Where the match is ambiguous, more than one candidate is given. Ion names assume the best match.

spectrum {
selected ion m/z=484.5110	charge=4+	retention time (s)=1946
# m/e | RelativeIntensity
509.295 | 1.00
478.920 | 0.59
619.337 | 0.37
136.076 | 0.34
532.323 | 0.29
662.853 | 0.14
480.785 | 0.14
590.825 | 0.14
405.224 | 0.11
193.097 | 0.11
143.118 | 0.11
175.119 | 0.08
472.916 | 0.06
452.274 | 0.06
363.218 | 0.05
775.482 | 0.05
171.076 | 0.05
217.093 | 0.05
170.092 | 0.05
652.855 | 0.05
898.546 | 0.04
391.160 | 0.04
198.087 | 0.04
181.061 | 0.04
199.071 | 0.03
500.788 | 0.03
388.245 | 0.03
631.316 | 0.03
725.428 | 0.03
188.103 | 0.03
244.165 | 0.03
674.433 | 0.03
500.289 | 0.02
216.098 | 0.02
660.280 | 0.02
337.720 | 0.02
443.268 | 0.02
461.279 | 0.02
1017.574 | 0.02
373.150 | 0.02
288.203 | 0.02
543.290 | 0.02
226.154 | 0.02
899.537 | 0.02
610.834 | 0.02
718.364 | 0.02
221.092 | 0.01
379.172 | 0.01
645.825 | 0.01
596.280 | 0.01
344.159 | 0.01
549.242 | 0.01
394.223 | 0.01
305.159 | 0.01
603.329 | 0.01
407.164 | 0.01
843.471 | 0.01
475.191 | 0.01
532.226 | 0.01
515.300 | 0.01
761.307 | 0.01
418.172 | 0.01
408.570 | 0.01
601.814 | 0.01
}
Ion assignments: 175.119 is y1, 405.224 is b3, 407.164 is int PGDH, 443.268 is y4-H2O, 461.279 is y4, 509.295 is y10-H2O++, 515.300 is y5-NH3, 532.323 is y5, 596.280 is b11++, 603.329 is a5, 631.316 is b5, 652.855 is y13++, 898.546 is y9
Rank 1: RTFPEPGDHPGVLATGKR
How sure: 0.90
Elemental formula: C85H135N27O25
Monoisotopic mass: 1934.0122 Da
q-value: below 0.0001
Source protein: Uridine-cytidine kinase 1 (Uck1, P52623)
Protein positions: 250-267
Taxon: Mus musculus
Neutral mass: 1934.015 Da
Order taken from the database: R1-F3, P4-E5, P6-H9, P10-G11, V12-L13, T15-K17

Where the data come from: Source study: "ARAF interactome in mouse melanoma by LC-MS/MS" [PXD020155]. The sample originates from Mus musculus. Experimental condition: strain: NRAS-mutated mouse melanoma cells; material: cultured melanoma cells; medium: HAM F-12 with 10% fetal bovine serum; extract: anti-ARAF immunoprecipitation, on-bead tryptic digest. The protease used was trypsin. Data were collected with HCD fragmentation on Q Exactive HF-X.